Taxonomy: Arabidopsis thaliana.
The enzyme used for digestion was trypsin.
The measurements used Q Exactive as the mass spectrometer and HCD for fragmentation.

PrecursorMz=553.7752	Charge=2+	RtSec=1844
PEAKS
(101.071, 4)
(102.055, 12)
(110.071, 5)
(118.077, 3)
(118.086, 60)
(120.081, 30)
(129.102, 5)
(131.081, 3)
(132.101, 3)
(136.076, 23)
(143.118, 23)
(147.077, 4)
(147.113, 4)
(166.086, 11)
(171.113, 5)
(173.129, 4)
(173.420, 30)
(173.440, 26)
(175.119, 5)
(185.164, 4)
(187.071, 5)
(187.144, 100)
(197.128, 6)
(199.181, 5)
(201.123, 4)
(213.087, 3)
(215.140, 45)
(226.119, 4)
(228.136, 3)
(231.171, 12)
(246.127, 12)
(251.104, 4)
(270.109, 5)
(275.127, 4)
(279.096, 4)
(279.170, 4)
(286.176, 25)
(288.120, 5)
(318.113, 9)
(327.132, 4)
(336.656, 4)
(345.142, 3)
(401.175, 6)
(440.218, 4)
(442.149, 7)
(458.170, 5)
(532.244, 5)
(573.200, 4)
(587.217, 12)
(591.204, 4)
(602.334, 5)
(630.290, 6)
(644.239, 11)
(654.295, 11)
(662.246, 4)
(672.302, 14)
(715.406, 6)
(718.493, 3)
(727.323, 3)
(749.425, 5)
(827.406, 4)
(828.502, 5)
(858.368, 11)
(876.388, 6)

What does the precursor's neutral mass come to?
From (m/z − 1.00728) × 2 we get 1105.536 Da.

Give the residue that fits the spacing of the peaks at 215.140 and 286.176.
For a gap of 71.036, the match is alanine (A), with residue mass 71.037.

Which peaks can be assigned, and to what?
118.086: y1; 231.171: y2; 215.140: b2; 286.176: b3; 532.244: b5; 197.128: b2-H2O; 672.302: b7-H2O; 858.368: b9-H2O; 187.144: a2; 143.118: internal GL-CO; 171.113: internal GL; 187.071: internal EG; 270.109: internal GTE-H2O; 288.120: internal GTE; 318.113: internal AMD; 345.142: internal GTEG; 102.055: immonium E

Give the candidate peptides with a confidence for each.
TIAMDGTEGLV (confident)

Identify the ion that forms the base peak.
m/z 187.144: a2, the first 2 residues (TI), charge 1+, minus CO.

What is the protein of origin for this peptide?
ATP synthase subunit beta-1, mitochondrial (At5g08670, P83483), residues 135 to 145 (other genes whose proteins hold it: 7).

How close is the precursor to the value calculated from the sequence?
Theoretical m/z = 553.7735, thus error = +3.0 ppm.